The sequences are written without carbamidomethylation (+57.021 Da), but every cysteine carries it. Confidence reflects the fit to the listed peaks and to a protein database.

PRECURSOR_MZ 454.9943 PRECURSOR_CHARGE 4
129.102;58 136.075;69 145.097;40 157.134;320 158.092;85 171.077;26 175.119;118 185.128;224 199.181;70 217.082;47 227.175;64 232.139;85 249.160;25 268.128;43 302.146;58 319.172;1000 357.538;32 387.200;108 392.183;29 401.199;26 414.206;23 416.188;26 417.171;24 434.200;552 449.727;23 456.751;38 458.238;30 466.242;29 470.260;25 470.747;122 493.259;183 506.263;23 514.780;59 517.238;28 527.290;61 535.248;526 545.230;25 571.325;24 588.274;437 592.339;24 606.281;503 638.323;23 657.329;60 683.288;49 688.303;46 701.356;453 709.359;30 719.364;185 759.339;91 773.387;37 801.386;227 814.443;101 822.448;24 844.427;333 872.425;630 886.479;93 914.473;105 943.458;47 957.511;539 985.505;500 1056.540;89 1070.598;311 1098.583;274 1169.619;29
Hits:
1) LAGSHKDYIILATDSGR (99%)
Mods: none
Chemical formula: C79H129N23O26
Monoisotopic mass: 1815.9479 Da
Mass error: +0.1 ppm
Bond coverage: 12 of 16
Protein match: Pre-mRNA-splicing factor RSE1 (SMACR_08834, A0A8S8Z9V9)
Protein positions: 76-92
Species: Sordaria macrospora
Measured neutral mass: 1815.948 Da
Stretches of unproven order: L1-A2, G3-H5, K6-D7
Assignments: 136.08 -> imm Y, 157.13 -> a2, 158.09 -> y1-NH3, 175.12 -> y1, 185.13 -> b2, 199.18 -> int. II-CO, 217.08 -> int. TD, 227.18 -> int. II, 232.14 -> y2, 268.13 -> y5²⁺, 302.15 -> y3-NH3, 319.17 -> y3, 392.18 -> int. DYI, 401.20 -> int. LATD, 416.19 -> y4-H2O, 417.17 -> y4-NH3, 434.20 -> y4, 466.24 -> b5, 493.26 -> b9²⁺, 517.24 -> y5-H2O, 535.25 -> y5, 588.27 -> y6-H2O, 606.28 -> y6, 701.36 -> y7-H2O, 709.36 -> b7, 719.36 -> y7, 814.44 -> y8-H2O, 844.43 -> a8, 872.43 -> b8, 957.51 -> a9, 985.51 -> b9, 1070.60 -> a10, 1098.58 -> b10

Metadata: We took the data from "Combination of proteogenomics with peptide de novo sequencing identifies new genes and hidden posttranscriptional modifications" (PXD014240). Sample source (organism): Sordaria macrospora. The sample: strain: R19027 (wild type); genotype: wild type; genome: PRJNA391581; material: mycelium; time: 7 days; medium: BMM liquid medium; method: trypsin digestion, pH 8. The digest was prepared with trypsin.